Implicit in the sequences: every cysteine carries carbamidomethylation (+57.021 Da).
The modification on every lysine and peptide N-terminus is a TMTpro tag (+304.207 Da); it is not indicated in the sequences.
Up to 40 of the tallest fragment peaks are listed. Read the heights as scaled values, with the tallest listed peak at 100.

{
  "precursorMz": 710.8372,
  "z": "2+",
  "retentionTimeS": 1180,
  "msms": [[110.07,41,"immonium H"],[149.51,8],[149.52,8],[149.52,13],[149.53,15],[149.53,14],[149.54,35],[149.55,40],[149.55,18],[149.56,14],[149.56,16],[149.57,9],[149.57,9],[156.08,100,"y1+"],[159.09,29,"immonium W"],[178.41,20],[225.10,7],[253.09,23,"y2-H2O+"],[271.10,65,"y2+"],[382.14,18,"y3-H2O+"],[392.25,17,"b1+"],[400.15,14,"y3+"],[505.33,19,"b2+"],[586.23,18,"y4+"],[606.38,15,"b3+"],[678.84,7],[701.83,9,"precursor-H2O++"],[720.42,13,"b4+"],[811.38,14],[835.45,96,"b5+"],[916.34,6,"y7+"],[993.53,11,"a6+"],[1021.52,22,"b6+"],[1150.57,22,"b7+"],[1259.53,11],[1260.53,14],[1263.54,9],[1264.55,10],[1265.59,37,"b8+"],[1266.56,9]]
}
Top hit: SLTNDWEDH [very strong, 99%]
Modifications: only the fixed ones
Elemental formula: C55[13C]7H90N14[15N]2O22
Calculated monoisotopic mass: 1419.6591 Da
Error: +0.5 ppm
Explained intensity: 66%
Cleavages seen: 8 of 8
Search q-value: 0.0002
Stretches of unproven order: none

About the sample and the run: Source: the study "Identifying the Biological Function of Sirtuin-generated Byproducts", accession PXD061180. The sample material stems from Homo sapiens. Sample details: strain: HCT116; material: cell lysate; extract: soluble fraction after 48-58 °C heat gradient; multiplexed treatments: water control, O-acetyl-ADP-ribose, ADP-ribose, nicotinamide, NAD, AMP (1 mM each). Digestion: trypsin. MS instrument: Orbitrap Fusion Lumos | fragmentation: HCD.